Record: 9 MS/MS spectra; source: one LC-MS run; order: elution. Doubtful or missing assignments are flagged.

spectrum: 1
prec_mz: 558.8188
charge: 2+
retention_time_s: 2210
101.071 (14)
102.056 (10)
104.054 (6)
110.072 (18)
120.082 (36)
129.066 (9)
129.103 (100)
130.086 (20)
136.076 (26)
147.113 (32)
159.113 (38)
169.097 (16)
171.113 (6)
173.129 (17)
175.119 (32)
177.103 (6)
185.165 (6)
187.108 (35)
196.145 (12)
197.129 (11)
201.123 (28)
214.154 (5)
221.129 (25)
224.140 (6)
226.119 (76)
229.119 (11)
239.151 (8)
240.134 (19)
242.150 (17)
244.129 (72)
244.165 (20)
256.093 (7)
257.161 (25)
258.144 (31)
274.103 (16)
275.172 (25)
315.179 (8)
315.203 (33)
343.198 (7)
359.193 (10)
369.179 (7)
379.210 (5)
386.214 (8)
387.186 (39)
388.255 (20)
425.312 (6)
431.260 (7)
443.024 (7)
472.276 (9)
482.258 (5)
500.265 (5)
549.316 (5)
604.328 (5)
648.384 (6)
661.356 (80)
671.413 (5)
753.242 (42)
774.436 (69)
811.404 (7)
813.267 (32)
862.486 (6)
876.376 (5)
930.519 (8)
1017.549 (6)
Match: VSGVLGTDIQK
Confidence: 99%
Marked peaks: Imm-Q = 101.071, y1-H2O = 129.103, y1-NH3 = 130.086, y1 = 147.113, a2 = 159.113, b2-H2O = 169.097, internal LG = 171.113, b2 = 187.108, internal DI-CO = 201.123, internal IQ-CO = 214.154, b3-H2O = 226.119, internal DI = 229.119, internal IQ = 242.150, b3 = 244.129, internal GTD-H2O = 256.093, y2-H2O = 257.161, y2-NH3 = 258.144, internal GTD = 274.103, y2 = 275.172, a4 = 315.203, b4 = 343.198, y7-NH3 2+ = 379.210, internal LGTD = 387.186, y3 = 388.255, y5 = 604.328, y6 = 661.356, y7 = 774.436, y9 = 930.519

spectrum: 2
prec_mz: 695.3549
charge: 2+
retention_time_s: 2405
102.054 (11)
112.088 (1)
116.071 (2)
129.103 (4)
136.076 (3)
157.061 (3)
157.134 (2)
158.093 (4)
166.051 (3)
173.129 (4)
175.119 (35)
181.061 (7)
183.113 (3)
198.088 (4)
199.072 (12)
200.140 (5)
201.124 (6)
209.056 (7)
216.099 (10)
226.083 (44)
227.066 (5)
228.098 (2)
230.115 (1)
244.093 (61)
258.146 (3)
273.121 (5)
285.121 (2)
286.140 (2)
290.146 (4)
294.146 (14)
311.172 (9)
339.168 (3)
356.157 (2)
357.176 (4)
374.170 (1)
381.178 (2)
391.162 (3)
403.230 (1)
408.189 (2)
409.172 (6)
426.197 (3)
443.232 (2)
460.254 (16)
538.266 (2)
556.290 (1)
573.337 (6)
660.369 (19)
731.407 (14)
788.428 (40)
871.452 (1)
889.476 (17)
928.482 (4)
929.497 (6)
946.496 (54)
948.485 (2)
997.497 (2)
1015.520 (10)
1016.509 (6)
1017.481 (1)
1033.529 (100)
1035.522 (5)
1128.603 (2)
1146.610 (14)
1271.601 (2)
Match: ENISGTGASIGLDR
Confidence: 99%
Marked peaks: a1 = 102.054, Imm-R-NH3 = 112.088, y1-NH3 = 158.093, internal IS-CO = 173.129, y1 = 175.119, internal IS-H2O = 183.113, internal IS = 201.124, a2 = 216.099, b2-H2O = 226.083, b2-NH3 = 227.066, internal TGA = 230.115, b2 = 244.093, internal ISG = 258.146, y2-NH3 = 273.121, internal GLD = 286.140, y2 = 290.146, b3-H2O = 339.168, b3 = 357.176, y3 = 403.230, b4-H2O = 426.197, y4 = 460.254, y5 = 573.337, y6 = 660.369, y7 = 731.407, y8 = 788.428, y9 = 889.476, y10-H2O = 928.482, y10 = 946.496, y11-H2O = 1015.520, y11-NH3 = 1016.509, y11 = 1033.529, y12-H2O = 1128.603, y12 = 1146.610

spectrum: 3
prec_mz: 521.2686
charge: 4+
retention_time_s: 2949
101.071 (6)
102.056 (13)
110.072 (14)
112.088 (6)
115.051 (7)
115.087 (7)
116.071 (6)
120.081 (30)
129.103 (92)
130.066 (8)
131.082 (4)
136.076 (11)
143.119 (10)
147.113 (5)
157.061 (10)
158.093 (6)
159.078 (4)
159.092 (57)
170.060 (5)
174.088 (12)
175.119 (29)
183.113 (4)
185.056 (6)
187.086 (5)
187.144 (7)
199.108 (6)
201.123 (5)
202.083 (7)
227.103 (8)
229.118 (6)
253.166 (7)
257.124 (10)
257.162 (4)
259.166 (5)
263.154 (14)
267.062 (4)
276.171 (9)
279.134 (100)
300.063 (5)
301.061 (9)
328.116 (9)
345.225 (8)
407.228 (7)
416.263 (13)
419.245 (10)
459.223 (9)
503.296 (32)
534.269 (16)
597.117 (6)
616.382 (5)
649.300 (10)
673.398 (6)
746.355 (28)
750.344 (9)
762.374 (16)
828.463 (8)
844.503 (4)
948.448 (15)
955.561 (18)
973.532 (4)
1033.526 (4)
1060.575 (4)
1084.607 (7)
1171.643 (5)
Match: KAHIGETQVSVWPDDMIR
Confidence: 90%
Marked peaks: Imm-Q = 101.071, Imm-E = 102.056, Imm-H = 110.072, Imm-R-NH3 = 112.088, y1-NH3 = 158.093, Imm-W = 159.092, y1 = 175.119, b2-NH3 = 183.113, internal PDD = 328.116, y3 = 419.245, y4 = 534.269, y5 = 649.300, y6 = 746.355
Probably co-isolated: ERFTLDEGLSAAVR, charge 3, m/z 521.95; its peaks: y3 = 345.225, y4 = 416.263, y5 = 503.296, y6 = 616.382, y7 = 673.398, b8 = 948.448

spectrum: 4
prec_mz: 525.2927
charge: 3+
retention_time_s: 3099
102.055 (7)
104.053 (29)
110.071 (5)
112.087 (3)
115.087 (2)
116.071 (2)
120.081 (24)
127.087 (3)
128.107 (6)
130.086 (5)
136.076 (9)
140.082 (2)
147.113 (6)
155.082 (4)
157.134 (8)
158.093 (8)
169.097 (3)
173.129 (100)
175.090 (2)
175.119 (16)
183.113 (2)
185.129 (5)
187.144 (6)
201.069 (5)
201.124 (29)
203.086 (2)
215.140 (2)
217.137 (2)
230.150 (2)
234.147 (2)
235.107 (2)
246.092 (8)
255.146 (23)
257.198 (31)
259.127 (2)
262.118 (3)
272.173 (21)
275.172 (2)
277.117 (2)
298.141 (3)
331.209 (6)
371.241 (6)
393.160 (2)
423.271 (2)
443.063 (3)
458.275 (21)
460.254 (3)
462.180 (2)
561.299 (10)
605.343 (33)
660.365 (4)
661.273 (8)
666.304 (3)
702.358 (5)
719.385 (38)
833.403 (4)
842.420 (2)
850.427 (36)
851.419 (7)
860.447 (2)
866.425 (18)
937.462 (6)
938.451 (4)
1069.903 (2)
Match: VKFELPAEVTEGVR
Confidence: 90%
Marked peaks: Imm-E = 102.055, Imm-R-NH3 = 112.087, Imm-F = 120.081, y1-NH3 = 158.093, y1 = 175.119, y3 = 331.209, y4 = 460.254, y5 = 561.299, y6 = 660.365, y8 = 860.447
Probably co-isolated: SIMNFSVPR, charge 2, m/z 525.78; its peaks: b2 = 201.124, y2 = 272.173, y3 = 371.241, y4 = 458.275, y5 = 605.343, y6 = 719.385, y7 = 850.427

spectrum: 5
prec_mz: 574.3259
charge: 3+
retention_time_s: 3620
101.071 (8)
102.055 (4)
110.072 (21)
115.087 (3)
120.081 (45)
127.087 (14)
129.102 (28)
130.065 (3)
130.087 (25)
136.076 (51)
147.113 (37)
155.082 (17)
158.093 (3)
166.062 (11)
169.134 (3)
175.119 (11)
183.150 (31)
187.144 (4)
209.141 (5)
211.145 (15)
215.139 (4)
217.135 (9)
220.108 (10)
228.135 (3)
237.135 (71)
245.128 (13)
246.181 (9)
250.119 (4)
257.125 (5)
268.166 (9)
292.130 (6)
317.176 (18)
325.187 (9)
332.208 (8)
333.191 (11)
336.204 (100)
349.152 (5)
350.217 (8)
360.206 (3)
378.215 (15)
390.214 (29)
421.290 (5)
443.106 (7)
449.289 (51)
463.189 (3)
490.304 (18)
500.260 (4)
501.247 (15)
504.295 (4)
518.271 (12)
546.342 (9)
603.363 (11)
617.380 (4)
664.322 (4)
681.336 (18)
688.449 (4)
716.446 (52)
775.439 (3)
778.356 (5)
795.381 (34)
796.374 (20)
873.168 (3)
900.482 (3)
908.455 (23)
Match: VHVLPLGPLNYQGWK
Confidence: 99%
Marked peaks: Imm-Q = 101.071, Imm-H = 110.072, internal GP-CO = 127.087, y1-H2O = 129.102, y1-NH3 = 130.087, Imm-Y = 136.076, y1 = 147.113, internal GP = 155.082, internal LP-CO = 183.150, a2 = 209.141, internal LP = 211.145, internal LN = 228.135, b2 = 237.135, internal PLG = 268.166, internal YQ = 292.130, internal PLN = 325.187, y2 = 333.191, b3 = 336.204, internal YQG = 349.152, internal HVL = 350.217, y3 = 390.214, a4 = 421.290, b4 = 449.289, y4-H2O = 500.260, y4-NH3 = 501.247, y4 = 518.271, b5 = 546.342, y5 = 681.336, a7 = 688.449, b7 = 716.446, y6-NH3 = 778.356, y6 = 795.381, y7 = 908.455

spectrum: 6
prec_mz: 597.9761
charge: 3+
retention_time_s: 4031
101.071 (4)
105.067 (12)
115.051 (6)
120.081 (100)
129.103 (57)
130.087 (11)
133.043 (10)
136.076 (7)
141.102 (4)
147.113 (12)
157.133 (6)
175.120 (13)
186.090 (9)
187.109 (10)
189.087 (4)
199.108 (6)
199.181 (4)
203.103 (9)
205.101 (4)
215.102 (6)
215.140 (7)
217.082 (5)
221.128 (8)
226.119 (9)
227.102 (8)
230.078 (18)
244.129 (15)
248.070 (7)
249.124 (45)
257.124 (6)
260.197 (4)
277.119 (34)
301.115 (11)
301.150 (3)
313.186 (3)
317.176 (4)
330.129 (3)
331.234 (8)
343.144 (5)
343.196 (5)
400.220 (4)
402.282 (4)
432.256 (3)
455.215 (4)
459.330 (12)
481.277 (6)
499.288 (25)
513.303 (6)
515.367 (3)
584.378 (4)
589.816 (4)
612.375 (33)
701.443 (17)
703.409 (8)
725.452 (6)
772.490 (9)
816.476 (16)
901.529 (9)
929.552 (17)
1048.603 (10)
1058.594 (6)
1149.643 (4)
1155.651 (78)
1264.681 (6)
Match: FEISC[Carbamidomethyl]PELDWLVKR
Confidence: 90%
Close rivals: FEISC[Carbamidomethyl]PELDWIVKR, 10%
Marked peaks for the leading candidate: Imm-F = 120.081, Imm-C(cam) = 133.043, y1 = 175.120, internal PE-CO = 199.108, internal PE = 227.102, internal SC[Carbamidomethyl] = 248.070, a2 = 249.124, b2 = 277.119, y6-NH3 2+ = 400.220, y3 = 402.282, internal PELD = 455.215, y4 = 515.367, y5 = 701.443, y6 = 816.476, y7 = 929.552, y8 = 1058.594, y9 = 1155.651
Probably co-isolated: GVDKVIIAGGDVDTFEEAIKALK, charge 4, m/z 597.83; its peaks: y1 = 147.113, y2 = 260.197, y3 = 331.234, y4 = 459.330, b5 = 499.288, b6 = 612.375, b7 = 725.452, y7 = 772.490, y8 = 901.529, y9 = 1048.603, y11 = 1264.681

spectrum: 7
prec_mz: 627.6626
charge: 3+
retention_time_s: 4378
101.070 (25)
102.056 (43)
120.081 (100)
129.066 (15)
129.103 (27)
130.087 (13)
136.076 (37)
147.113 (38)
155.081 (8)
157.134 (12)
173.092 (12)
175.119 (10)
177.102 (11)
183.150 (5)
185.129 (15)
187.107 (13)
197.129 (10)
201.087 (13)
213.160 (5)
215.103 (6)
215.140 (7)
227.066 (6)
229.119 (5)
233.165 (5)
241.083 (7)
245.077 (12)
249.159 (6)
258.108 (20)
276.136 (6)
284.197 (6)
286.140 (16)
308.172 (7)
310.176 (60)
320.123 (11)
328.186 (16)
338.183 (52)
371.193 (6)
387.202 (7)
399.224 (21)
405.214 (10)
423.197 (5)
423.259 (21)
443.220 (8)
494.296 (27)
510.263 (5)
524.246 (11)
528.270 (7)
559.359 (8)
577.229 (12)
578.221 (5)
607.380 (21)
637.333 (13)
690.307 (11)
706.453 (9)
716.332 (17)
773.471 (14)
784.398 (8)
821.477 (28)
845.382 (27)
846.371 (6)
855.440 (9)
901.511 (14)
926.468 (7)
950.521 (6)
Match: IDGFQELGAEDVLAIYK
Confidence: 99%
Marked peaks: Imm-Q = 101.070, Imm-E = 102.056, Imm-F = 120.081, y1-H2O = 129.103, y1-NH3 = 130.087, Imm-Y = 136.076, y1 = 147.113, b2 = 229.119, internal GAE = 258.108, internal VLA = 284.197, b3 = 286.140, y2 = 310.176, internal DGF = 320.123, internal DVL = 328.186, internal QEL = 371.193, internal DVLA = 399.224, y3 = 423.259, y4 = 494.296, y5 = 607.380, b6 = 690.307, y6 = 706.453, y7 = 821.477, y8 = 950.521
Probably co-isolated: AERFPDELAAFLADYR, charge 3, m/z 628.65; its peaks: y1 = 175.119, b2 = 201.087, y2 = 338.183, y4 = 524.246, y5 = 637.333, b6 = 716.332, y6 = 784.398, b7 = 845.382, y7 = 855.440, y8 = 926.468

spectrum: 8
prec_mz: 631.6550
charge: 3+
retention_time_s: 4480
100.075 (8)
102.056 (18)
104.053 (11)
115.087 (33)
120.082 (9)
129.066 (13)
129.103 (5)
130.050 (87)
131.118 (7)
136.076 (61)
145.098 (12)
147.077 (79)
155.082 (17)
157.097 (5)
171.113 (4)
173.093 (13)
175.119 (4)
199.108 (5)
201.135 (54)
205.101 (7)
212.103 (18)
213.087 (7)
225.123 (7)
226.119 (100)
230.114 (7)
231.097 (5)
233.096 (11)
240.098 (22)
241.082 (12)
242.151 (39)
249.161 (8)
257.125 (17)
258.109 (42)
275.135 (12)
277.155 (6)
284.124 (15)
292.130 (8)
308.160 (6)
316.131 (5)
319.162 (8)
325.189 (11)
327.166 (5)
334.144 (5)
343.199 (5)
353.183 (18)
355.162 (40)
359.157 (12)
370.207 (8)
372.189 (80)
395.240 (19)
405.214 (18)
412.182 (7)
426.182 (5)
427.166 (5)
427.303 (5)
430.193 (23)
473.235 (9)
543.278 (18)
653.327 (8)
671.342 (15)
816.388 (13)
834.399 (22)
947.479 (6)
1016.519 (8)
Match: ATEQIQYILQTMTPQQ
Confidence: 99%
Marked peaks: Imm-E = 102.056, Imm-M = 104.053, y1-H2O = 129.066, y1-NH3 = 130.050, Imm-Y = 136.076, a2 = 145.098, y1 = 147.077, b2-H2O = 155.082, internal TP-CO = 171.113, b2 = 173.093, internal TP = 199.108, internal TM-CO = 205.101, internal QT-H2O = 212.103, internal TE-H2O = 213.087, internal PQ = 226.119, internal QT = 230.114, internal TE = 231.097, internal TM = 233.096, internal QI = 242.151, internal YI-CO = 249.161, y2-H2O = 257.125, y2-NH3 = 258.109, y2 = 275.135, internal YI = 277.155, b3-H2O = 284.124, internal QY = 292.130, internal TMT-H2O = 316.131, internal LQT-H2O = 325.189, internal TPQ = 327.166, internal TMT = 334.144, internal LQT = 343.199, y3-NH3 = 355.162, internal TEQ = 359.157, internal QIQ = 370.207, y3 = 372.189, internal IQY = 405.214, b4-H2O = 412.182, b4 = 430.193, y4 = 473.235, b5 = 543.278, b6-H2O = 653.327, b6 = 671.342, b7-H2O = 816.388, b7 = 834.399, b8 = 947.479

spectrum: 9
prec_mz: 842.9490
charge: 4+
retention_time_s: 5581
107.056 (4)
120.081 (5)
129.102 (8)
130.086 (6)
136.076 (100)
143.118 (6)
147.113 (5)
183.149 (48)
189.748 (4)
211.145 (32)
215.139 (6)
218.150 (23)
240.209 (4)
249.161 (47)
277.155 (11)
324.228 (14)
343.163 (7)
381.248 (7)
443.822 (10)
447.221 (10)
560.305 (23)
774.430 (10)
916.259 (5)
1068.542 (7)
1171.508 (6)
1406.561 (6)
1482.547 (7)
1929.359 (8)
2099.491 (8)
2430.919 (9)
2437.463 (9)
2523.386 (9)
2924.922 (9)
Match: YIPIIGVDATTEAVEAIRDGYLYATILNDAK
Confidence: 60%
Marked peaks: y1-H2O = 129.102, y1-NH3 = 130.086, Imm-Y = 136.076, y1 = 147.113, internal IP-CO = 183.149, internal IP = 211.145, internal TI = 215.139, y2 = 218.150, a2 = 249.161, b2 = 277.155, internal IPI = 324.228, internal LND = 343.163, internal PIIG = 381.248, y4 = 447.221, y5 = 560.305, y7 = 774.430

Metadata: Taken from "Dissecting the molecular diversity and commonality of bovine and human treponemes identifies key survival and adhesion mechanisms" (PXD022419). Sample details: material: cell pellet. The protease used was trypsin. MS used: Q Exactive.